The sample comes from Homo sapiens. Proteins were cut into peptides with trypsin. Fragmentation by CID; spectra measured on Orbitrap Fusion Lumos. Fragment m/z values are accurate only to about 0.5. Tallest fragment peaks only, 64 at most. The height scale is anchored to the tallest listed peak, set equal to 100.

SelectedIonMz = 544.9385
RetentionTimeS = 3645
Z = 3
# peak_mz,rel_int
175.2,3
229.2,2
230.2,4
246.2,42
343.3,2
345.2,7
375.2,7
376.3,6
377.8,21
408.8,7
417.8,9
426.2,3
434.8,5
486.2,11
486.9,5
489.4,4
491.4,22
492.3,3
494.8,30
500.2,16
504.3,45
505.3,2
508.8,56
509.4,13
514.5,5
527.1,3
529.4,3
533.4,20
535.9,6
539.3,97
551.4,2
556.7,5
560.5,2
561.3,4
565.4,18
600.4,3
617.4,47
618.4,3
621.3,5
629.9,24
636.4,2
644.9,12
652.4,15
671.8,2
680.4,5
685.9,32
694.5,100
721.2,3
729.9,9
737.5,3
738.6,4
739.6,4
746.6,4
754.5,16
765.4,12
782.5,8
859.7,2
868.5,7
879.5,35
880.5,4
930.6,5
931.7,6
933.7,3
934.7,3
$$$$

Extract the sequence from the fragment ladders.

The 3+ precursor ion, m/z 544.9385, has neutral mass 1631.794 Da.

From a start of water plus a proton (19.018), the y ions read from the C-terminal end:
y1 175.2: +156.2 = R
y2 246.2: +71.0 = A
y3 375.2: +129.0 = E
y4 504.3: +129.1 = E
y5 617.4: +113.1 = L/I
y6 754.5: +137.1 = H
y7 868.5: +114.0 = N
From the end of the y ladder to the whole peptide (MH+): 764.3 = an unread stretch

b series (read from the N-terminus; start 1.007, a proton):
b1 345.2: +344.2 = D with the terminal +229.16
b3 652.4: +307.2 = possibly C(+57.02) + F, or C(+57.02) + M(+15.99) (order not shown)
b4 765.4: +113.0 = L/I
b5 879.5: +114.1 = N

Sequence with mass gaps: [+229.1629]-D[gap 307.2]LNHLEEAR. I and L are not distinguished.

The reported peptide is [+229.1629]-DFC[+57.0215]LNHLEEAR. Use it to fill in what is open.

307.2 = FC[+57.0215] (calculated 307.099)
The peptide's calculated mass is 1631.793 Da.

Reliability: 99%
Explained peaks: 175.2 y1, 229.2 y2-NH3, 246.2 y2, 345.2 b1, 375.2 y3, 377.8 y6²⁺, 434.8 y7²⁺, 486.2 y4-H2O, 491.4 y8²⁺, 504.3 y4, 505.3 y4+i, 508.8 b6²⁺, 539.3 precursor-H2O³⁺, 565.4 b7²⁺, 617.4 y5, 618.4 y5+i, 629.9 b8²⁺, 644.9 y10²⁺, 652.4 b3, 694.5 b9²⁺, 729.9 b10²⁺, 754.5 y6, 765.4 b4, 868.5 y7, 879.5 b5, 880.5 b5+i